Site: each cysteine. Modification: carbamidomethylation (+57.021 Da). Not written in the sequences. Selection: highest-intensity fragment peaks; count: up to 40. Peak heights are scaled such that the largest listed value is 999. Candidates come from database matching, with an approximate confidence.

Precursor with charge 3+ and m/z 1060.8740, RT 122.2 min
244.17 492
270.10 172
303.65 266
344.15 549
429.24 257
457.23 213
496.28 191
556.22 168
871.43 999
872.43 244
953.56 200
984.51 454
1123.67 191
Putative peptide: VEDIVFDGGFADKTEAESFGITPGDIIIPK
ID confidence: weak, 60%
Alternatives: something unlisted, weak, 40%
Peak identities:
344.15  b3+
244.17  y2+
429.24  a4+
457.23  b4+
953.56  y9+
496.28  internal-PGDII
1123.67  y11+
270.10  internal-PGD

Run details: Origin (species): Streptococcus mutans serotype C. Sample details: material: cytoplasmic membrane; medium: Terleckyj defined medium; genotype: sfp deletion. Digest: trypsin. Which instrument? Q Exactive HF.